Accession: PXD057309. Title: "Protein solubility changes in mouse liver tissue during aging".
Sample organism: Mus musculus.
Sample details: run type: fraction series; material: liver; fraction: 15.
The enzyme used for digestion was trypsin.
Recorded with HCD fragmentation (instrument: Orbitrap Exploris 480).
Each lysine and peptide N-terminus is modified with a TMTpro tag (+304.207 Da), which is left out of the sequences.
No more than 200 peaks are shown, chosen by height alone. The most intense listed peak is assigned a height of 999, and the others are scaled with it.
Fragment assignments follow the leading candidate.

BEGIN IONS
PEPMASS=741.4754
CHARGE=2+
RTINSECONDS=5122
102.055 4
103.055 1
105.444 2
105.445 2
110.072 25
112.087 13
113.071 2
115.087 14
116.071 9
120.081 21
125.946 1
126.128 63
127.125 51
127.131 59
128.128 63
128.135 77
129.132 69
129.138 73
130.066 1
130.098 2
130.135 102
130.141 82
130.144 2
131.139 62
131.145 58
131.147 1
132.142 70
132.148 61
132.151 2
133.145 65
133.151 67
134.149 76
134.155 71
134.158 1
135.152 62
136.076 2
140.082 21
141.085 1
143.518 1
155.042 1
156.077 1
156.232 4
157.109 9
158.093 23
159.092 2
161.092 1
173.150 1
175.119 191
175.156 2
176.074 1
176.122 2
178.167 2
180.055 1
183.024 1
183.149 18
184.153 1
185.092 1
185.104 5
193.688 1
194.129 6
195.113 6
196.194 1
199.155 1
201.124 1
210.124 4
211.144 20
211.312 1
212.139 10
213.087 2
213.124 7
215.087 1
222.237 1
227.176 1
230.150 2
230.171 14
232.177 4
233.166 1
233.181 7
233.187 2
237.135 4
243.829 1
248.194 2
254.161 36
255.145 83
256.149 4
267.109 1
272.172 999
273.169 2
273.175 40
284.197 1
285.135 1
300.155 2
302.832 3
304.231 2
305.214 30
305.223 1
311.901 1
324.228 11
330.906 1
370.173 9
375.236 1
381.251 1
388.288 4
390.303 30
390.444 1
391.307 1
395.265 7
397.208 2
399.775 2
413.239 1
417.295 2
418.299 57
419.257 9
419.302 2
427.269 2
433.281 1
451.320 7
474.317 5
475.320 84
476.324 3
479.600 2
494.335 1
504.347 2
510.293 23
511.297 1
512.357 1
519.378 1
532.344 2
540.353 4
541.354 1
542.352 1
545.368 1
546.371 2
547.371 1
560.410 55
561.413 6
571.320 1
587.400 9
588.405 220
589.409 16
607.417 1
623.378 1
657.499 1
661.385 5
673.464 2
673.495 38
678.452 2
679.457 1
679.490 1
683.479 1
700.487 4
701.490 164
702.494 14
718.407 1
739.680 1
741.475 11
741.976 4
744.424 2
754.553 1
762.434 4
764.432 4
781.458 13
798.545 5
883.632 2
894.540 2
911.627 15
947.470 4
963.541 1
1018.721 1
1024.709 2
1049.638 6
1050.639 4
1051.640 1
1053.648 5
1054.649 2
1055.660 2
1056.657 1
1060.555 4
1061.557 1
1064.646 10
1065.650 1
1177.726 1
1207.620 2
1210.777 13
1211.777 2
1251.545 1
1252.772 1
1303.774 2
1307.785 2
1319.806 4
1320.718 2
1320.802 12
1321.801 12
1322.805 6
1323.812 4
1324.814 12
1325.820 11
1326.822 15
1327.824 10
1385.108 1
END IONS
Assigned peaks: 112.087 = imm. R-17 | 126.128 = tag reporter | 127.125 = tag reporter | 127.131 = tag reporter | 128.128 = tag reporter | 128.135 = tag reporter | 129.132 = tag reporter | 129.138 = tag reporter | 130.135 = tag reporter | 130.141 = tag reporter | 130.144 = tag reporter | 131.139 = tag reporter | 131.145 = tag reporter | 131.147 = tag reporter | 132.142 = tag reporter | 132.148 = tag reporter | 132.151 = tag reporter | 133.145 = tag reporter | 133.151 = tag reporter | 134.149 = tag reporter | 134.155 = tag reporter | 134.158 = tag reporter | 135.152 = tag reporter | 157.109 = y1-18 | 158.093 = y1-17 | 175.119 = y1 | 176.122 = y1 13C | 183.149 = internal-IP-28 | 184.153 = internal-IP-28 13C | 185.092 = internal-DP-28 | 211.144 = internal-IP | 213.087 = internal-DP | 227.176 = internal-LI | 254.161 = y2-18 | 255.145 = y2-17 | 256.149 = y2-17 13C | 272.172 = y2 | 273.175 = y2 13C | 284.197 = internal-GLI | 300.155 = internal-LAD | 305.214 = intact tag | 324.228 = internal-LIP | 370.173 = y3-17 | 381.251 = internal-GLIP | 390.303 = a1 | 391.307 = a1 13C | 395.265 = internal-PILA | 397.208 = internal-LADP | 413.239 = internal-ILAD | 418.299 = b1 | 419.302 = b1 13C | 475.320 = b2 | 476.324 = b2 13C | 510.293 = internal-PILAD | 511.297 = internal-PILAD 13C | 560.410 = a3 | 561.413 = a3 13C | 571.320 = y5 | 588.405 = b3 | 589.409 = b3 13C | 673.495 = a4 | 683.479 = b4-18 | 701.490 = b4 | 702.494 = b4 13C | 741.475 = precursor^2 | 741.976 = precursor^2 13C | 764.432 = y7-17 | 781.458 = y7 | 798.545 = b5 | 883.632 = a6 | 894.540 = y8 | 911.627 = b6 | 1024.709 = b7 | 1064.646 = y10 | 1065.650 = y10 13C | 1210.777 = b9 | 1211.777 = b9 13C
Candidate: LGLIPILADPR (0.99)
PTMs: only the fixed ones
Calculated monoisotopic mass: 1480.9302 Da
Mass error: +4.1 ppm
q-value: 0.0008
Measured neutral mass: 1480.936 Da